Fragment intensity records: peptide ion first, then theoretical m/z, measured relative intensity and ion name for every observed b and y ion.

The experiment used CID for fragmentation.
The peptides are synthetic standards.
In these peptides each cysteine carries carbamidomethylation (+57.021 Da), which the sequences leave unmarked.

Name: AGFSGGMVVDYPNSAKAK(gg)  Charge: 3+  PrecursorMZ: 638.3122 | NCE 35
• 819.401	100 y15++
• 775.885	96 y14++
• 603.809	63 y10++
• 554.275	62 y9++
• 892.935	58 y16++
• 415.230	51 y7++
• 496.762	51 y8++
• 747.375	47 y13++
• 806.387	44 b9
• 921.413	40 b10
• 829.453	36 y7
• 608.250	29 b7
• 618.357	29 y5
• 653.344	27 y11++
• 531.325	26 y4
• 718.864	23 y12++
• 826.891	23 b17++
• 707.318	18 b8
• 732.400	15 y6
• 460.288	14 y3
• 276.134	13 b3
• 791.372	13 b16++
• 261.156	12 y1
• 363.166	12 b4
• 1084.477	10 b11
• 1107.543	8 y9
• 420.188	6 b5
• 477.209	6 b6
• 992.516	6 y8
• 332.193	5 y2
• 266.166	1 y4++
• 309.682	1 y5++
• 366.704	1 y6++
• 1206.611	1 y10

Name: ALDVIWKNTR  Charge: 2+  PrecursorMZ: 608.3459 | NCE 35
• 704.384	100 y5
• 817.468	65 y6
• 516.285	49 y8++
• 458.772	48 y7++
• 518.305	35 y4
• 300.155	34 b3
• 399.224	32 b4
• 390.210	21 y3
• 1031.563	14 y8
• 512.308	13 b5
• 572.827	10 y9++
• 916.536	10 y7
• 409.238	8 y6++
• 698.387	8 b6
• 185.128	4 b2
• 352.696	4 y5++
• 276.167	3 y2
• 413.745	3 b7++
• 1041.573	3 b9
• 826.482	2 b7
• 940.525	2 b8
• 521.290	1 b9++

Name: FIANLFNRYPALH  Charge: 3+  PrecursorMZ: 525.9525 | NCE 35
• 658.349	100 y11++
• 509.267	20 y8++
• 261.160	12 b2
• 622.830	12 y10++
• 437.251	8 y4
• 488.772	5 b8++
• 565.809	5 y9++
• 570.303	5 b9++
• 654.348	5 b11++
• 435.733	4 y7++
• 710.890	4 b12++
• 156.077	3 y1
• 559.324	3 b5
• 600.314	3 y5
• 332.197	2 b3
• 378.711	2 y6++
• 446.240	2 b4
• 269.161	1 y2
• 340.198	1 y3
• 706.392	1 b6

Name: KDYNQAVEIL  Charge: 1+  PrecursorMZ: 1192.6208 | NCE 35
• 1061.526	100 b9
• 948.442	32 b8
• 819.400	31 b7
• 720.331	8 b6
• 649.294	5 b5
• 521.235	2 b4
• 949.499	2 y8

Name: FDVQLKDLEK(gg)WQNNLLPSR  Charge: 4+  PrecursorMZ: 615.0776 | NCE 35
• 359.204	100 y3
• 662.674	98 b15+++
• 472.288	64 y4
• 700.369	63 b16+++
• 993.508	51 b15++
• 732.720	23 b17+++
• 936.966	18 b14++
• 585.372	17 y5
• 685.370	14 y10++
• 699.415	13 y6
• 758.893	12 b11++
• 984.537	8 y15++
• 879.944	7 b13++
• 586.965	6 b13+++
• 624.979	6 b14+++
• 665.854	6 b10++
• 749.892	6 y11++
• 263.103	5 b2
• 544.785	5 b9++
• 564.301	5 y9++
• 603.314	5 b5
• 822.923	5 b12++
• 471.262	4 y8++
• 813.458	4 y7
• 1050.050	4 b16++
• 770.745	3 y18+++
• 806.434	3 y12++
• 846.436	3 b7
• 1088.562	3 b9
• 180.106	2 y3++
• 236.648	2 y4++
• 362.171	2 b3
• 480.263	2 b8++
• 490.230	2 b4
• 537.958	2 y12+++
• 548.951	2 b12+++
• 731.409	2 b6
• 863.947	2 y13++
• 959.520	2 b8
• 262.151	1 y2
• 506.265	1 b11+++
• 576.301	1 y13+++

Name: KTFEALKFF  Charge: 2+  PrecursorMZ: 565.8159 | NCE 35
• 818.477	100 b7
• 483.276	98 b8++
• 313.155	66 y2
• 690.382	47 b6
• 1002.529	44 y8
• 901.482	28 y7
• 441.250	22 y3
• 625.371	15 y5
• 554.334	9 y4
• 506.261	8 b4
• 754.413	8 y6
• 577.298	6 b5
• 965.545	6 b8
• 230.150	5 b2
• 166.086	4 y1
• 377.218	2 b3
• 377.710	2 y6++
• 451.245	2 y7++

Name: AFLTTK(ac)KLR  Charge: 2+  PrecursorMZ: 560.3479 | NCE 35
• 451.295	100 y7++
• 788.499	72 y6
• 687.451	43 y5
• 901.583	38 y7
• 394.753	31 y6++
• 219.113	23 b2
• 416.298	22 y3
• 524.829	22 y8++
• 586.404	20 y4
• 288.203	17 y2
• 945.577	14 b8
• 433.245	12 b4
• 332.197	9 b3
• 175.119	7 y1
• 704.398	6 b6
• 344.229	5 y5++
• 534.292	5 b5
• 473.292	4 b8++
• 832.493	4 b7
• 293.705	1 y4++

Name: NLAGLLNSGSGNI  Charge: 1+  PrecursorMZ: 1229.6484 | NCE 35
• 1098.554	100 b12
• 1002.521	40 y11
• 648.295	38 y7
• 783.436	24 b8
• 696.404	23 b7
• 927.489	14 b10
• 582.361	12 b6
• 984.511	10 b11
• 534.252	8 y6
• 469.277	7 b5
• 761.379	6 y8
• 840.457	6 b9
• 1115.605	5 y12
• 447.220	4 y5
• 874.463	4 y9
• 931.484	2 y10

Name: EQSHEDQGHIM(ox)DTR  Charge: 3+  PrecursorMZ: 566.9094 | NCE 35
• 712.281	100 b12++
• 276.167	98 y2
• 487.230	17 y8++
• 721.310	17 y12++
• 726.269	7 b6
• 609.264	5 y10++
• 524.708	3 b9++
• 538.229	3 y4
• 544.743	3 y9++
• 651.313	3 y5
• 677.794	3 y11++
• 258.108	2 b2
• 581.250	2 b10++